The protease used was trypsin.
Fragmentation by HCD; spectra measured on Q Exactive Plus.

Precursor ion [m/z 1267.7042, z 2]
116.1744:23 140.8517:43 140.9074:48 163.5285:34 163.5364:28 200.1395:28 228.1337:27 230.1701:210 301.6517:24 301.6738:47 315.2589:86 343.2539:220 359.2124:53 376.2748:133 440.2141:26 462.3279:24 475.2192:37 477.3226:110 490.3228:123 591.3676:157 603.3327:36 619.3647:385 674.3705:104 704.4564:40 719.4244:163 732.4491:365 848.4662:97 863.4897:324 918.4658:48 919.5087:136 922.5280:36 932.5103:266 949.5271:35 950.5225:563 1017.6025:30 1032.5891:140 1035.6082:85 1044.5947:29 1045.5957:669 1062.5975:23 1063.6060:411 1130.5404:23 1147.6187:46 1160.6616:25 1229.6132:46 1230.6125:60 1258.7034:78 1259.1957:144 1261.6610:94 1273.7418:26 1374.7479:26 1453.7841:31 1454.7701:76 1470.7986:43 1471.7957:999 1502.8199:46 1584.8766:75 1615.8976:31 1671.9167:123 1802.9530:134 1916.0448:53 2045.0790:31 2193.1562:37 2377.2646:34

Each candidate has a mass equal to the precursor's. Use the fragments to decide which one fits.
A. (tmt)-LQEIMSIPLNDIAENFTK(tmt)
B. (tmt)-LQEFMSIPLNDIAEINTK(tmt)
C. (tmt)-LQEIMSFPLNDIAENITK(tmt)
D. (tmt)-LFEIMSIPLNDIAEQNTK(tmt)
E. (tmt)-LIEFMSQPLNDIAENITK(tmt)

It is D, (tmt)-LFEIMSIPLNDIAEQNTK(tmt). Count the b and y ions that match: 4 for A, 6 for B, 5 for C, 27 for D and 11 for E.

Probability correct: 0.99
Labelled peaks:
200.1395  internal-LN-CO
228.1337  internal-LN
230.1701  cleaved tag
315.2589  a1
343.2539  b1
376.2748  y1
440.2141  internal-PLND
462.3279  a2
477.3226  y2
490.3228  b2
591.3676  y3
619.3647  b3
704.4564  a4
719.4244  y4
732.4491  b4
848.4662  y5
863.4897  b5
919.5087  y6
922.5280  a6
932.5103  b6-H2O
950.5225  b6
1032.5891  y7
1035.6082  a7
1045.5957  b7-H2O
1063.6060  b7
1147.6187  y8
1160.6616  b8
1258.7034  precursor-H2O++
1259.1957  precursor-NH3++
1261.6610  y9
1273.7418  b9
1374.7479  y10
1453.7841  y11-H2O
1454.7701  y11-NH3
1471.7957  y11
1502.8199  b11
1584.8766  y12
1615.8976  b12
1671.9167  y13
1802.9530  y14
1916.0448  y15
2045.0790  y16